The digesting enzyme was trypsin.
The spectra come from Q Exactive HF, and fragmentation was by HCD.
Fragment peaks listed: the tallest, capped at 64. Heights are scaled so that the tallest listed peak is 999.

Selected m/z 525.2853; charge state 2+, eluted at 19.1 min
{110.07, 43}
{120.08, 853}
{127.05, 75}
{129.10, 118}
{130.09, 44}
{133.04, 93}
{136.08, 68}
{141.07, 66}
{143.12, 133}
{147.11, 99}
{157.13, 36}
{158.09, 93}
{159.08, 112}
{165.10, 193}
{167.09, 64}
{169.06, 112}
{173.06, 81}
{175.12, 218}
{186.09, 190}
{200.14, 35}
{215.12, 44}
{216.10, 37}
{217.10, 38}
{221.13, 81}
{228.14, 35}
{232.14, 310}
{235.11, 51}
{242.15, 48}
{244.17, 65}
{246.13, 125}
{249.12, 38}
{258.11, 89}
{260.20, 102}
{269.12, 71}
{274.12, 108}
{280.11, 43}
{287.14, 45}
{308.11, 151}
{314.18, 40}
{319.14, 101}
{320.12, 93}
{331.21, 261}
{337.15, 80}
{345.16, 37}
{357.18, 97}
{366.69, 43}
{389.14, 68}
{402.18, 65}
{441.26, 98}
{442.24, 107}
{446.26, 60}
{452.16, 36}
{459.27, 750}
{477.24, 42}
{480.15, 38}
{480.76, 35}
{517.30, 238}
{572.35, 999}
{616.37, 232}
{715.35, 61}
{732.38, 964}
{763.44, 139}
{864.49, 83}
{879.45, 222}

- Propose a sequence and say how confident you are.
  {"ANTFVAE[Carbamidomethyl]LK": "90%"}

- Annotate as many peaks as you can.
  120.08 is imm(F); 129.10 is y1-H2O; 130.09 is y1-NH3; 147.11 is y1; 158.09 is a2; 169.06 is b2-NH3; 186.09 is b2; 260.20 is y2; 269.12 is b3-H2O; 287.14 is b3; 357.18 is int VAE[Carbamidomethyl]; 446.26 is y3; 480.76 is y8-H2O++; 517.30 is y4; 616.37 is y5; 763.44 is y6; 864.49 is y7

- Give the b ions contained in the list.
  b2 and b3.